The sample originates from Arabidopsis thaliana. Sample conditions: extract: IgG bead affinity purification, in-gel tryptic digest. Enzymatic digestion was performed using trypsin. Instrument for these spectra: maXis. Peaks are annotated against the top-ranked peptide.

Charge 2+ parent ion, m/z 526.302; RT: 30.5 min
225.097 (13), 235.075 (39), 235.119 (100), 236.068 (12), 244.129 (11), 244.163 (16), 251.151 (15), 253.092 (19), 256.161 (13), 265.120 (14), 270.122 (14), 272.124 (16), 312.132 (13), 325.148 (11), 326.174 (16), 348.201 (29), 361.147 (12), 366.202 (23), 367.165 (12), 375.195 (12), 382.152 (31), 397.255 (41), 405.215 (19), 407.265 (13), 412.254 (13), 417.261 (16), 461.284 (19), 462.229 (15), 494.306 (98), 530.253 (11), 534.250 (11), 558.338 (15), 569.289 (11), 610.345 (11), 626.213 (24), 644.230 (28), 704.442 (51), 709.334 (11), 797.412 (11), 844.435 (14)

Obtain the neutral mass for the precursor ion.
It is 1050.589 Da, since (m/z − 1.00728) × 2 gives that value.

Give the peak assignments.
* 397.255 = y3 +HLK
* 494.306 = y4 +P
* 704.442 = y6 +PL
* 235.075 = b2 +SM[+15.9949]
* 348.201 = int LPH
* 461.284 = int LPHL
* 558.338 = int PLPHL

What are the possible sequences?
SM[+15.9949]LPLPHLK, near certain